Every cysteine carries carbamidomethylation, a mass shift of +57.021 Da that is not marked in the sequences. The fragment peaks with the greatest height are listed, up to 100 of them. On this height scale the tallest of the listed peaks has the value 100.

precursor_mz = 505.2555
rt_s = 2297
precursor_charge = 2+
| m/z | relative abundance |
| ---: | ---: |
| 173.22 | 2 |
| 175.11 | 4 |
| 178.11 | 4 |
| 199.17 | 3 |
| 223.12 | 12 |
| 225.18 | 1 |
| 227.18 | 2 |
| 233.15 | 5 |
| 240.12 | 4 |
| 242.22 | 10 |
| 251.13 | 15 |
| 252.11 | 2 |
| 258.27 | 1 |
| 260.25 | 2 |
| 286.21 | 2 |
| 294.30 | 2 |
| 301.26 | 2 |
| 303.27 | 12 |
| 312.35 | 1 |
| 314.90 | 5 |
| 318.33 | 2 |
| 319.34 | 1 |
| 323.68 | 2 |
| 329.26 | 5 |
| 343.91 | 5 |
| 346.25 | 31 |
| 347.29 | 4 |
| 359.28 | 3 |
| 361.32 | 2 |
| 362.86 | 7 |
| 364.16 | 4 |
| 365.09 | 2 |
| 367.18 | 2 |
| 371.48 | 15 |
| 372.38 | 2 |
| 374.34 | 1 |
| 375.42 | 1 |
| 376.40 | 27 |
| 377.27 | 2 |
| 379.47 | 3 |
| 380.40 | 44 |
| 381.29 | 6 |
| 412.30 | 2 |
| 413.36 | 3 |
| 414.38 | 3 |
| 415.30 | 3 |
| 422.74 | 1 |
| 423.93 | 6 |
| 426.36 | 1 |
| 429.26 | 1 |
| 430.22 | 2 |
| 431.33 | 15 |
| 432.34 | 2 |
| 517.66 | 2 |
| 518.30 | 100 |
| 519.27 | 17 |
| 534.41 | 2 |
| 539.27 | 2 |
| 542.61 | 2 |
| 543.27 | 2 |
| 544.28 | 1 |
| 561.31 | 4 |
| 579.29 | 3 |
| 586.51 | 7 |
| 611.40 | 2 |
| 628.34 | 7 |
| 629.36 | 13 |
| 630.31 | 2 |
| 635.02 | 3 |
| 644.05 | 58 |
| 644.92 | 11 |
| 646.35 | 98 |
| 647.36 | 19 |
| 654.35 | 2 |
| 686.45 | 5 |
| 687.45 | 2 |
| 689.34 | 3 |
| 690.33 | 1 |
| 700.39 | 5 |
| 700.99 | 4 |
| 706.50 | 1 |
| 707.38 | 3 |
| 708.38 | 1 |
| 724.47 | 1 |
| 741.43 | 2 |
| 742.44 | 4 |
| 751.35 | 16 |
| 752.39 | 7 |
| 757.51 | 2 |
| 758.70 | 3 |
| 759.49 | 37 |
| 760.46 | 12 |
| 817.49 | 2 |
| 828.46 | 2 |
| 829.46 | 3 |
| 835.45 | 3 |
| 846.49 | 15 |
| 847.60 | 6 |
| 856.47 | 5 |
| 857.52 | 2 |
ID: YSIQSQQR
Estimated probability: 99%
PTMs: none | Elemental formula: C42H68N14O15 | Backbone bonds with an ion: 7 of 7
Explained peaks: y4 = 518.30; y5 = 646.35; y6^2 = 380.40; y6 = 759.49; b3-18 = 346.25; y5 M+1 = 647.36; y4 M+1 = 519.27; b2 = 251.13; y3 = 431.33; y6-18^2 = 371.48; y7 = 846.49; y5-17 = 629.36; a2 = 223.12; y2 = 303.27; y6 M+1 = 760.46; y5-18 = 628.34; y7 M+1 = 847.60; b2-18 = 233.15; y6-17 = 742.44; y1 = 175.11; b3 = 364.16; b5-18 = 561.31; y7-17 = 829.46; b6 = 707.38; b7 = 835.45; b5 = 579.29; b6-18 = 689.34; y5-17 M+1 = 630.31; y7-18 = 828.46; y6-18 = 741.43; y2-17 = 286.21; y3 M+1 = 432.34; b6 M+1 = 708.38

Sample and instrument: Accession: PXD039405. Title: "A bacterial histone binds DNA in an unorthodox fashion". Recorded for this sample: organism: Bdellovibrio bacteriovorus; material: cells; extract: sucrose gradient top fraction (soluble cytosolic proteins); method: LTQ Orbitrap Velos, CID, 120 min stepped gradient. The protease used was trypsin. The technique used to fragment the peptides was CID. Fragments were measured at unit resolution, so match them within 0.5 m/z.